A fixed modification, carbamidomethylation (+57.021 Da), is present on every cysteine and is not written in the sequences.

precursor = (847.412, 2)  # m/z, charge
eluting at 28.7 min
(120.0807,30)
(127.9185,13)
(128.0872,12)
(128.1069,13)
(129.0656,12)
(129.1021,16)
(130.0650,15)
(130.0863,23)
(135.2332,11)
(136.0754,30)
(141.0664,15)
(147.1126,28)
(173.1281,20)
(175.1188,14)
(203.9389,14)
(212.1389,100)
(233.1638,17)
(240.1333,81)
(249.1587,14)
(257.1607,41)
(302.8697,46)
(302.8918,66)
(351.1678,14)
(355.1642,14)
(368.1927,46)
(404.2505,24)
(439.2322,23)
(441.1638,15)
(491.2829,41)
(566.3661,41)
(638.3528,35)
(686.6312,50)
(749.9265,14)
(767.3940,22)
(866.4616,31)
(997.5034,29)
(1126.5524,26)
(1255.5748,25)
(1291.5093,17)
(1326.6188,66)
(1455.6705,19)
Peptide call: [Delta:H(2)C(2)]-NVQAEEMVEFSSGLK (good, 85%)
Modified residues: an acetaldehyde adduct on the N-terminus | Matched intensity: 57% | Bond coverage: 12 of 14 | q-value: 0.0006 | Protein: ATP synthase F(1) complex subunit alpha, mitochondrial (Atp5f1a, Q03265) | Residues: 89-103 | Species: Mus musculus | Observed mass: 1692.809 Da
Assignments: 120.0807 imm F; 129.1021 y1-H2O; 130.0863 y1-NH3; 141.0664 b1; 147.1126 y1; 212.1389 a2; 240.1333 b2; 351.1678 b3-NH3; 368.1927 b3; 404.2505 y4; 439.2322 b4; 491.2829 y5; 638.3528 y6; 767.3940 y7; 866.4616 y8; 997.5034 y9; 1126.5524 y10; 1255.5748 y11; 1326.6188 y12

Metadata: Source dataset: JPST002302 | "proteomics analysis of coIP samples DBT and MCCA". Sample from Mus musculus. The sample: treatment: IgG control pull-down. Digestion of the proteins employed trypsin. Fragmentation was carried out by HCD, with Q Exactive as the instrument.